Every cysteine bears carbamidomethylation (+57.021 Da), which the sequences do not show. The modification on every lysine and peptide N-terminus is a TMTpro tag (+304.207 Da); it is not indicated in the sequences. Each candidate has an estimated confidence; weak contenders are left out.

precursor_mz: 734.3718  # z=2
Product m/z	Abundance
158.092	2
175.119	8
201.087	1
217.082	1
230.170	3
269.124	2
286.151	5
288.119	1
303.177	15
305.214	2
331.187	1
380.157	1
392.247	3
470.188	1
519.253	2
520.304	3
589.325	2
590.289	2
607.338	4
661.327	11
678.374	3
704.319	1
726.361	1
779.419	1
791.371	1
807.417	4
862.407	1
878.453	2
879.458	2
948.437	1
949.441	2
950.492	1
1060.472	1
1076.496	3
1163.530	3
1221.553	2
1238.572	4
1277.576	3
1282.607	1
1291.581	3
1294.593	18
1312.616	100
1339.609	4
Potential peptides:
1. SQSAEAASEQR [very high]
Elemental formula: C52[13C]7H99N17[15N]2O24 | Calculated mass: 1466.7286 Da | Share of listed intensity explained: 31% | Cleavages seen: 9 of 10 | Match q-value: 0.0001 | Protein's organism: Mus musculus | Order not fixed by the main ion series: S8-E9
Matched peaks: 158.092: y1-NH3; 175.119: y1; 286.151: y2-NH3; 288.119: internal SAE; 303.177: y2; 305.214: tag ion; 392.247: b1; 519.253: y4; 520.304: b2; 589.325: b3-H2O; 590.289: y5; 607.338: b3; 661.327: y6; 678.374: b4; 779.419: a5; 807.417: b5; 878.453: b6; 948.437: y9; 1076.496: y10

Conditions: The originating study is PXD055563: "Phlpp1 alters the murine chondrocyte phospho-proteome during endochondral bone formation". Organism(s): Mus musculus. enzyme=trypsin. Source instrument: Orbitrap Fusion Lumos.